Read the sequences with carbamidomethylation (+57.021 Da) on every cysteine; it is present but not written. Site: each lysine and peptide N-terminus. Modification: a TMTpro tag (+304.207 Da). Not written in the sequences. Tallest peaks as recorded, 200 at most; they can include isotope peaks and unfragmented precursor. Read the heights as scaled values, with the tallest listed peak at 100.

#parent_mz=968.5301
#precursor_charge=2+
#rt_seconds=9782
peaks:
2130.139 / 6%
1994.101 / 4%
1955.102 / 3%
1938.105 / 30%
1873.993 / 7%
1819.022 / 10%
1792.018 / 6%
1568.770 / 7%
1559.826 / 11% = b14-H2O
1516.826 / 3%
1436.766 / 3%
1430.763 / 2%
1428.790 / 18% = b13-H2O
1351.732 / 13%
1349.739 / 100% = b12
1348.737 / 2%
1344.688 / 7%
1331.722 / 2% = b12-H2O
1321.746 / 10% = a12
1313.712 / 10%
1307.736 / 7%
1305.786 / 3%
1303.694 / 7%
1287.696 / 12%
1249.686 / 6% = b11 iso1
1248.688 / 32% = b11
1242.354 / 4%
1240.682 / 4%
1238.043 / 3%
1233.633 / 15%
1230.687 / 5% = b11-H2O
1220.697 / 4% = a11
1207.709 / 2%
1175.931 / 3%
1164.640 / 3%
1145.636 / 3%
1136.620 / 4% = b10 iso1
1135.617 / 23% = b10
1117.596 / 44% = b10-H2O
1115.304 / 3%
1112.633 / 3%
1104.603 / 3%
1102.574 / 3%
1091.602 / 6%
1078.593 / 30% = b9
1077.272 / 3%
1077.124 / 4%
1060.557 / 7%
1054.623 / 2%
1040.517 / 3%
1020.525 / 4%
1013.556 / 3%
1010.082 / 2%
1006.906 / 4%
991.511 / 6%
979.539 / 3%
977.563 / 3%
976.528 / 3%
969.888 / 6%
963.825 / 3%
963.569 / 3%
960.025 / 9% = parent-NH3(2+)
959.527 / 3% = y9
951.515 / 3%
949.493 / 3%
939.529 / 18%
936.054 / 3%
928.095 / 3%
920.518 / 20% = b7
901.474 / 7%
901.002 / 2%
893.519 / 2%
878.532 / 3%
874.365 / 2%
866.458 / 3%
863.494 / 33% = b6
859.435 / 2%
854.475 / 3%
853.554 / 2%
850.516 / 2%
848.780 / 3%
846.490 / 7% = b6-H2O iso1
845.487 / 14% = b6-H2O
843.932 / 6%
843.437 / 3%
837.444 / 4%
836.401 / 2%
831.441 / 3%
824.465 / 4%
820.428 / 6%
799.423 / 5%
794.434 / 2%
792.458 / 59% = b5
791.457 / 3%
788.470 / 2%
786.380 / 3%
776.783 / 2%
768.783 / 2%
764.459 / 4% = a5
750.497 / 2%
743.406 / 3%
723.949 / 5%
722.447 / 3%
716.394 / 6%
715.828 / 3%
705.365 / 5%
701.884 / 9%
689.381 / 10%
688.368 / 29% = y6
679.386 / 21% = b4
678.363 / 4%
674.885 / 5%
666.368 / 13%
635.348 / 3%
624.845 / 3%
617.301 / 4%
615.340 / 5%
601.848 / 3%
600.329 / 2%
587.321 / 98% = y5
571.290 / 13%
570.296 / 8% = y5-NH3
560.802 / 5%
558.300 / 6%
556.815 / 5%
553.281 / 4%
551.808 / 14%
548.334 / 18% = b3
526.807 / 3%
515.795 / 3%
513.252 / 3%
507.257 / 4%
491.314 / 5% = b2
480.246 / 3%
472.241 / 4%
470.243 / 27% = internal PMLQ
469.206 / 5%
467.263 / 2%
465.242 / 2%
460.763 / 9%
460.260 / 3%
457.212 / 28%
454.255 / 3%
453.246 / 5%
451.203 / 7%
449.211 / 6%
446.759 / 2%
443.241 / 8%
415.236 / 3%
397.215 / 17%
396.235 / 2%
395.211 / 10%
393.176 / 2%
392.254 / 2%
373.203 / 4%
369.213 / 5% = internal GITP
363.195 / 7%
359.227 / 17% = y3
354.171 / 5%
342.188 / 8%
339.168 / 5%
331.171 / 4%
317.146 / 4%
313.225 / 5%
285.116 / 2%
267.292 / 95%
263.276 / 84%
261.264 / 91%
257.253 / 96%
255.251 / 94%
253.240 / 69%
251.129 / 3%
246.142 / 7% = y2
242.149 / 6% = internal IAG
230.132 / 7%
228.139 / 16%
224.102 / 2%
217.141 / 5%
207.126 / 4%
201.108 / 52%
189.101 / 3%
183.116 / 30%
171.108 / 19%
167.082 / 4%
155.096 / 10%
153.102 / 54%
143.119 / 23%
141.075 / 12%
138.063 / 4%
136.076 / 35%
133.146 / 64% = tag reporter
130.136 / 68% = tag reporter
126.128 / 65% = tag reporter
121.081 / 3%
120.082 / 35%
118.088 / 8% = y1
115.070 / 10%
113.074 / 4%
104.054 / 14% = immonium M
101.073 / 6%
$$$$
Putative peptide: SVGMIAGGTGITPMLQV
Match confidence: almost certain
Modified residues: only the fixed ones
Elemental formula: C78[13C]7H147N19[15N]2O25S2
Error: -1.9 ppm
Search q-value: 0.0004
Neutral mass: 1935.046 Da

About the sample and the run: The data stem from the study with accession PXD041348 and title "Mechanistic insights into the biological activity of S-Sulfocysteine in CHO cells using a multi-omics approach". Material from Cricetulus griseus was analysed. Experimental condition: run type: fraction series; strain: CHO-K1 GS; material: cells; extract: tryptic peptides, high pH reversed-phase fraction; fraction: fraction 4. Digestion of the proteins employed trypsin. MS used: timsTOF Pro.